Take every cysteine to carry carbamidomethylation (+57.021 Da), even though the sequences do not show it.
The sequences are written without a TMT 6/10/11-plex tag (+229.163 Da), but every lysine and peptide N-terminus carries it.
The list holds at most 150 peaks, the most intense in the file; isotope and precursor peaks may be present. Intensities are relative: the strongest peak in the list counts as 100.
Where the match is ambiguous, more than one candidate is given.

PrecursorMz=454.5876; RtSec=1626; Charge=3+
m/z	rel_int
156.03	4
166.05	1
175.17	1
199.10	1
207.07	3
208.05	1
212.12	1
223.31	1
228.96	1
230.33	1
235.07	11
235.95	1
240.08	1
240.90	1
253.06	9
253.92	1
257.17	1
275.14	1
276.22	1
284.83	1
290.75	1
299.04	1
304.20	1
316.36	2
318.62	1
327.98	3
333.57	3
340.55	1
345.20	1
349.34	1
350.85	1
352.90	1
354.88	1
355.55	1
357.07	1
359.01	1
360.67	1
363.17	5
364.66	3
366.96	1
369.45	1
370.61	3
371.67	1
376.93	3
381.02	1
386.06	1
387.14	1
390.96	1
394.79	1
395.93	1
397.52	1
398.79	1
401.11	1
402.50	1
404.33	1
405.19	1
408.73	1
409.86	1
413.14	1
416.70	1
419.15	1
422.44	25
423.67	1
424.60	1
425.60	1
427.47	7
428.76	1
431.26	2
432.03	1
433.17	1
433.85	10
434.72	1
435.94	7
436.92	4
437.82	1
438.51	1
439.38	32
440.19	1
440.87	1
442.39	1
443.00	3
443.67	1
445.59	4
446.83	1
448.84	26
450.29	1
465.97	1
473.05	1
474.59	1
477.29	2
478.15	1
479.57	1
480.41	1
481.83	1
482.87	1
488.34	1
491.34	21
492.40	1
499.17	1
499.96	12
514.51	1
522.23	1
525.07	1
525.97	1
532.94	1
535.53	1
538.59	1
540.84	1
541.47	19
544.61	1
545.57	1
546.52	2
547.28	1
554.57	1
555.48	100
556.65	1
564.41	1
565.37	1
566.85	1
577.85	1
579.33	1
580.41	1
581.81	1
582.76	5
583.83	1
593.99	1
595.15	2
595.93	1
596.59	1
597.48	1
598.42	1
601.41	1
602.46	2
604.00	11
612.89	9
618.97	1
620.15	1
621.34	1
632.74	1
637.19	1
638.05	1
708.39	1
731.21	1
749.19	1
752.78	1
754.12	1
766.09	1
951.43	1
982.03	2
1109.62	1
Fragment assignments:
156.03	y1 +H
253.06	y2 +P
427.47	b5(2+)
491.34	b6(2+) +Q
555.48	b7(2+) +Q
604.00	b8(2+) +P
235.07	y2-H2O
431.26	y7-H2O(2+)
546.52	b7-H2O(2+)
448.84	parent-H2O(3+)
Potential peptides:
1. RPLEQQQPH (confident)
Chemical formula: C56[13C]4H97N18[15N]O17
Theoretical neutral mass: 1360.7414 Da
Error: -0.3 ppm
Share of listed intensity explained: 45%
Cleavages seen: 4 of 8
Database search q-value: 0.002
Protein: LIM and SH3 domain protein 1 (LASP1, Q14847)
Position in protein: 154-162
Species: Homo sapiens
Neutral mass: 1360.741 Da

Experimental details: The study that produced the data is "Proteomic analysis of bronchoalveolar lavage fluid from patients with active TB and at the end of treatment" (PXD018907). Biological source: Homo sapiens. Recorded for this sample: material: bronchoalveolar lavage fluid supernatant; mixed groups: active TB pretreatment and end of treatment in one TMT set; extract: albumin and IgG depleted, C18 StageTip fractionated peptides; fraction: fraction 2. The digesting enzyme was trypsin. Acquisition details: instrument Orbitrap Fusion Lumos, fragmentation CID. Fragments were measured at unit resolution, so match them within 0.5 m/z.